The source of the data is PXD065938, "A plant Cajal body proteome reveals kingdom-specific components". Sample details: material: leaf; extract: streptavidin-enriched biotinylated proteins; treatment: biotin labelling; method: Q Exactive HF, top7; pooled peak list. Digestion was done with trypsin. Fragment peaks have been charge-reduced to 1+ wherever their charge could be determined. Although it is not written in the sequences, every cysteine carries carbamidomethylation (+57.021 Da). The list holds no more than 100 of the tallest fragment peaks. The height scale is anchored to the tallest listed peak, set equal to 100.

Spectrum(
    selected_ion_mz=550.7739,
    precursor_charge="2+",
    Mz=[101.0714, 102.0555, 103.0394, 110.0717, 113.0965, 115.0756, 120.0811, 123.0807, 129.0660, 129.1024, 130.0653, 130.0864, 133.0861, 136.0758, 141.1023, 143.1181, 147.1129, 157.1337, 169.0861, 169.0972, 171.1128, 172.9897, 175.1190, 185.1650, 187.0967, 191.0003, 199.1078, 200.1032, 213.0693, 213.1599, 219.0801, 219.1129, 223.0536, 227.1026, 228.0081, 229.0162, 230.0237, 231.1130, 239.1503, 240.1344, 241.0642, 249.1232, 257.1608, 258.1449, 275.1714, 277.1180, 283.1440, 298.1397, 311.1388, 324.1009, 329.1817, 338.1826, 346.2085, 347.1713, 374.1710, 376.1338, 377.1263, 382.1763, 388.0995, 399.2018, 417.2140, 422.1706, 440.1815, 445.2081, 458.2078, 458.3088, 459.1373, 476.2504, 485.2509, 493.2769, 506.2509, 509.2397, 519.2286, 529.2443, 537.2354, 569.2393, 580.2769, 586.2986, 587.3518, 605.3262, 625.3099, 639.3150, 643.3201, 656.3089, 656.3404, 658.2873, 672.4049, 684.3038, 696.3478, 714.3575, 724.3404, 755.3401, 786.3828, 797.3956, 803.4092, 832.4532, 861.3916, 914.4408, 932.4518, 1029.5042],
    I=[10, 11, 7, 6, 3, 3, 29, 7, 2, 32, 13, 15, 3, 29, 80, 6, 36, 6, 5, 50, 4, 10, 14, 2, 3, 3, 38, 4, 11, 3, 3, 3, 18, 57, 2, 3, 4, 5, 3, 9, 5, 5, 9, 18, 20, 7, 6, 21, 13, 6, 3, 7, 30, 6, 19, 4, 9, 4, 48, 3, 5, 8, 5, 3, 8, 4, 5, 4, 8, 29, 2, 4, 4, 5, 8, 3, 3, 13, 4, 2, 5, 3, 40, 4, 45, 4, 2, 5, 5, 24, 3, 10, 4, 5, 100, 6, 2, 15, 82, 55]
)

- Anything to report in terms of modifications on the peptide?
  Modifications to report: none.

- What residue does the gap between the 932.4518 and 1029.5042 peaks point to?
  The difference is 97.0524, which corresponds to proline (P), residue mass 97.0528.

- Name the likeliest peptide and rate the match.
  APEFYFAQK, confident

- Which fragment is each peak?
  imm. Q: 101.07
imm. E: 102.06
imm. F: 120.08
y1-H2O: 129.10
y1-NH3: 130.09
imm. Y: 136.08
a2: 141.10
y1: 147.11
b2: 169.10
internal PE-CO: 199.11
internal AQ: 200.10
internal FA: 219.11
internal PE: 227.10
internal EF-CO: 249.12
y2-H2O: 257.16
y2-NH3: 258.14
y2: 275.17
internal EF: 277.12
internal FY-CO: 283.14
b3: 298.14
internal FY: 311.14
y3-NH3: 329.18
y3: 346.21
internal FAQ: 347.17
internal PEF: 374.17
internal YFA: 382.18
a4: 417.21
internal EFY-H2O: 422.17
internal EFY: 440.18
b4: 445.21
internal FYF: 458.21
y4-NH3: 476.25
y4: 493.28
y8-H2O²⁺: 506.25
internal FYFA: 529.24
internal PEFY: 537.24
y5-NH3: 639.32
y5: 656.34
internal PEFYF: 684.30
b6: 755.34
y6-NH3: 786.38
y6: 803.41
y7-H2O: 914.44
y7: 932.45
y8: 1029.50

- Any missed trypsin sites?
  No missed sites.

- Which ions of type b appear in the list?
  b2, b3, b4 and b6.

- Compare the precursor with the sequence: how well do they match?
  The computed m/z is 550.7742; the error is therefore -0.5 ppm.

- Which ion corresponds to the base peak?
  m/z 803.4092 is labelled y6, which refers to the last 6 residues (FYFAQK), charge 1+.